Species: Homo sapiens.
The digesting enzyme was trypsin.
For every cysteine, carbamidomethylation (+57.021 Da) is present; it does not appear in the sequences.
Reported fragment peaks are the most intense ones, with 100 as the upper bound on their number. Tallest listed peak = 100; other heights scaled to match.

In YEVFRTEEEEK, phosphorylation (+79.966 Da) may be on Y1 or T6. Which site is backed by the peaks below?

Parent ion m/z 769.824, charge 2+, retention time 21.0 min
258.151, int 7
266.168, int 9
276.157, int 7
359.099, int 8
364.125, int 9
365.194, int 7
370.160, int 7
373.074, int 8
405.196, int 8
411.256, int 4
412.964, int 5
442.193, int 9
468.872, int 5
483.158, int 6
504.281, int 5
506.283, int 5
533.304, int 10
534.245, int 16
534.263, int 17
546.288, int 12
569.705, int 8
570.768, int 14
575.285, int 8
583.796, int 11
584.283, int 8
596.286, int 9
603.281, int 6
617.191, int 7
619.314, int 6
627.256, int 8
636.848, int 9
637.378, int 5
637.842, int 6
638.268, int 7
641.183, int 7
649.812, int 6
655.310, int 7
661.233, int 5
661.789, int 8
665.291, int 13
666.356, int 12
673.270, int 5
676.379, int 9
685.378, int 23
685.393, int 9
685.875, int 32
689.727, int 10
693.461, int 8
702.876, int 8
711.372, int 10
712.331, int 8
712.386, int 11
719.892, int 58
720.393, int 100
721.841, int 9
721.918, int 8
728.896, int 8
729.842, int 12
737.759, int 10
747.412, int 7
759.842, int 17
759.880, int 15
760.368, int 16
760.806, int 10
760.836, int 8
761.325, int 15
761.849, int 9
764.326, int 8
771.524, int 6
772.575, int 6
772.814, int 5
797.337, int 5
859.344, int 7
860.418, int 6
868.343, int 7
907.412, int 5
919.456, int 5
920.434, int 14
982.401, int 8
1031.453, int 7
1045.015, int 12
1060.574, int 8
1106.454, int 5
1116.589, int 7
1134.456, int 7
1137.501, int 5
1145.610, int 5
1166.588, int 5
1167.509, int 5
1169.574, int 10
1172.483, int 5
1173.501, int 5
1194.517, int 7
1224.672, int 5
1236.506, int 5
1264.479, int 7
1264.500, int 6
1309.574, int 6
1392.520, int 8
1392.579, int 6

The peptide is Y[+79.9663]EVFRTEEEEK; the site is Y1. Y1 fits y8 2+ at 534.263, y9 2+ at 583.796 and y7 at 920.434; the alternative, T6, fails to.

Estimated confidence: 0.99
Labelled peaks:
| m/z | ion |
|---|---|
| 258.15 | y2-H2O |
| 276.16 | y2 |
| 373.07 | b2 |
| 405.20 | y3 |
| 534.25 | y4 |
| 534.26 | y8 2+ |
| 575.29 | y9-NH3 2+ |
| 583.80 | y9 2+ |
| 760.81 | precursor-H2O 2+ |
| 761.33 | precursor-NH3 2+ |
| 764.33 | y6 |
| 859.34 | b6-NH3 |
| 920.43 | y7 |
| 1106.45 | a8 |
| 1134.46 | b8 |
| 1166.59 | y9 |
| 1392.52 | b10 |